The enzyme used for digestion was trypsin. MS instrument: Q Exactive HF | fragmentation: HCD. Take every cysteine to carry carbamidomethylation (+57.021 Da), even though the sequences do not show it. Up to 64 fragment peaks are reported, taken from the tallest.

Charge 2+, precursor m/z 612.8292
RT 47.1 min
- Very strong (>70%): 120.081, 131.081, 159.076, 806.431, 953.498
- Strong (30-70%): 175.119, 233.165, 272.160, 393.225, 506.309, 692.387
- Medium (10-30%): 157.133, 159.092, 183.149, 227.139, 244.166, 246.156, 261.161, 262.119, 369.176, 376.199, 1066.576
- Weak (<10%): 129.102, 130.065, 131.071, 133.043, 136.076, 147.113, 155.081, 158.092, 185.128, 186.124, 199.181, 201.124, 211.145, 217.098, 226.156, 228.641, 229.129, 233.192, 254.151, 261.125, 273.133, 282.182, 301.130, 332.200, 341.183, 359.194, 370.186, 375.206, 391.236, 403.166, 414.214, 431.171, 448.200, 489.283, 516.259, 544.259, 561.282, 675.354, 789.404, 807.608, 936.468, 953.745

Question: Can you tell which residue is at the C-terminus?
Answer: Arginine, written R.

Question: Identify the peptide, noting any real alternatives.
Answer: SALFNWLFAR
Certainty: almost certain

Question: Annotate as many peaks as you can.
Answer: 131.081 [a2+]; 120.081 [immonium F]; 159.076 [b2+]; 953.498 [y7+]; 806.431 [y6+]; 272.160 [b3+]; 692.387 [y5+]; 506.309 [y4+]; 175.119 [y1+]; 393.225 [y3+]; 233.165 [int(LF-CO)]; 246.156 [y2+]; 1066.576 [y8+]; 157.133 [int(AL-CO)]; 244.166 [a3+]; 159.092 [immonium W]; 261.161 [int(LF)]; 262.119 [int(FN)]; 376.199 [y3-NH3+]; 301.130 [int(NW)]; 414.214 [int(NWL)]; 158.092 [y1-NH3+]; 229.129 [y2-NH3+]; 448.200 [int(FNW)]; 936.468 [y7-NH3+]; 789.404 [y6-NH3+]; 254.151 [b3-H2O+]; 185.128 [int(AL)]; 561.282 [int(LFNW)]; 273.133 [int(NW-CO)]; 675.354 [y5-NH3+]; 489.283 [y4-NH3+]

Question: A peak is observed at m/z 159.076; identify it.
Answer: That's b2+ at m/z 159.076, in other words the first 2 residues (SA), charge 1+.

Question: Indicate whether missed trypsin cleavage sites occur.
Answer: No.

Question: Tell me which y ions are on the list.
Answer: y1, y2, y3, y4, y5, y6, y7 and y8.

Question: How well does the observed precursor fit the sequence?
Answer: A theoretical m/z of 612.8298 puts the error at -1.0 ppm.